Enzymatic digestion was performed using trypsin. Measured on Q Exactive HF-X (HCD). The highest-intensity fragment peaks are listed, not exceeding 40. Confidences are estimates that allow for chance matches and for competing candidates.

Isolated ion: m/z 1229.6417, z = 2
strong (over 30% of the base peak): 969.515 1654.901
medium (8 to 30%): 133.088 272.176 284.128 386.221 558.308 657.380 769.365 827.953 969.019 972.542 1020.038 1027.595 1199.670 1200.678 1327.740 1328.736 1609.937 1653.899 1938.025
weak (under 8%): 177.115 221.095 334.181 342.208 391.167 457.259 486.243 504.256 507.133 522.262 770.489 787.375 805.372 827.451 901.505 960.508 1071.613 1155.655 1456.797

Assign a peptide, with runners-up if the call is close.
YGLSTPGEPTQGAGAVAMLVTANPR, probability 99%

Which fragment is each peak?
272.176: y2+
386.221: y3+
457.259: y4+
558.308: y5+
657.380: y6+
901.505: y8+
972.542: y9+
1071.613: y10+
1199.670: y12+
1327.740: y14+
1653.899: y17+
827.451: y17++
969.019: y20++
221.095: b2+
334.181: b3+
522.262: b5+
960.508: y20-NH3++
504.256: b5-H2O+
787.375: b8-H2O+
284.128: internal-PGE
1200.678: y12+ isotope
1328.736: y14+ isotope